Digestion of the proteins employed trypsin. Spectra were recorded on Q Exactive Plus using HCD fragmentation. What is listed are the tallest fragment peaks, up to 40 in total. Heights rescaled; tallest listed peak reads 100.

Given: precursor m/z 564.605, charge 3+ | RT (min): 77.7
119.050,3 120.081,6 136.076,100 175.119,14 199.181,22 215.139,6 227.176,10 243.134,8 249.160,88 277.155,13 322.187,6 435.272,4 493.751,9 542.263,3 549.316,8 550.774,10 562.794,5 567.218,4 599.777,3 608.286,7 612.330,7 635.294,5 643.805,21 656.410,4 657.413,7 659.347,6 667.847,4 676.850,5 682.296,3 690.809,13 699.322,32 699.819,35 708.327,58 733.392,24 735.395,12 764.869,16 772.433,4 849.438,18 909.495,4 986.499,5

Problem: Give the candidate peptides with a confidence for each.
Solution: YIEADNHNWNLFR
ID confidence: confident, 99%
Next best: none

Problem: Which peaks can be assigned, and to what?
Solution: 175.119 (y1), 322.187 (y2), 435.272 (y3), 549.316 (y4), 735.395 (y5), 849.438 (y6), 986.499 (y7), 493.751 (y7++), 550.774 (y8++), 608.286 (y9++), 643.805 (y10++), 708.327 (y11++), 764.869 (y12++), 277.155 (b2), 542.263 (y8-NH3++), 599.777 (y9-NH3++), 635.294 (y10-NH3++), 699.322 (y11-H2O++), 699.819 (y11-NH3++), 249.160 (a2), 215.139 (internal IE-CO), 243.134 (internal IE), 120.081 (immonium F), 136.076 (immonium Y)